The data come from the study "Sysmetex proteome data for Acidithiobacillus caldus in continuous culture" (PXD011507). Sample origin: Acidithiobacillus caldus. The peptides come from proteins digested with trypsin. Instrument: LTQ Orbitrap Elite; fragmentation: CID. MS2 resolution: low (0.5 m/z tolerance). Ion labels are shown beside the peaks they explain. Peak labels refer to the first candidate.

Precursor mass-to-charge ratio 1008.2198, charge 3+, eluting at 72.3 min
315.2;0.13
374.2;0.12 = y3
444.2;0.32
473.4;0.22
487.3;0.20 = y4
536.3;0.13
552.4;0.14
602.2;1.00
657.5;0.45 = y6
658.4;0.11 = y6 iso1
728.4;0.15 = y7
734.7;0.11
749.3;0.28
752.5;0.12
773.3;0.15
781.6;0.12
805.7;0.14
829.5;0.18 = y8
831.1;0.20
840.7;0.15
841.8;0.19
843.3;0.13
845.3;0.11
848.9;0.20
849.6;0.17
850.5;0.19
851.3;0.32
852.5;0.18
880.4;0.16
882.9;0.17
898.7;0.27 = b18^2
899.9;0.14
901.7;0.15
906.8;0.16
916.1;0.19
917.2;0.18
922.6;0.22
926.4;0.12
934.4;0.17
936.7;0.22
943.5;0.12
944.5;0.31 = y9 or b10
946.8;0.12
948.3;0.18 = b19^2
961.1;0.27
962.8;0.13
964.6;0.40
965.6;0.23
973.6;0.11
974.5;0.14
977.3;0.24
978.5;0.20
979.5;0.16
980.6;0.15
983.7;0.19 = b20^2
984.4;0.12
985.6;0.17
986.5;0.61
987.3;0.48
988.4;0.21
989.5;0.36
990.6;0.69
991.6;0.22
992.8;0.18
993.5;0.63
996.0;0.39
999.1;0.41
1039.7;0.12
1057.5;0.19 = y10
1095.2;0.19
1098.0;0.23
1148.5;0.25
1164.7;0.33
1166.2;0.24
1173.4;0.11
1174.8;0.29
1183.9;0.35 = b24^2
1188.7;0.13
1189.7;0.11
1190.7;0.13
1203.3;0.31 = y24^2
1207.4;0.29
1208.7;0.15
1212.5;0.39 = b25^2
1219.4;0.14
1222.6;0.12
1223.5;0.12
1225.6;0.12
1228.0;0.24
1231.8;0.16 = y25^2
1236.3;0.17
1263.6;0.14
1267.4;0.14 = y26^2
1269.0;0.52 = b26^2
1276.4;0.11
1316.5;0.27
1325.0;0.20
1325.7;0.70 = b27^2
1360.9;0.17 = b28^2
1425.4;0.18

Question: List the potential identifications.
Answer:
#1 VQYVAGPAGTPVRGDEVVVALDTAGLLAQR (firm, 99%)

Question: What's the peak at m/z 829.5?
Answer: m/z 829.5 is assigned as y8, that is, the last 8 residues (TAGLLAQR), charge 1+.

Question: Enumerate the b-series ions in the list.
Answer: b18, b19, b20, b24, b25, b26, b27 and b28.

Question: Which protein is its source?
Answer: Efflux transporter periplasmic adaptor subunit (BAE27_11755, A0A1E7YKT4), residues 63 to 92.

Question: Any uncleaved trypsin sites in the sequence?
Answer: Cleavage did not occur after R13; the total is 1.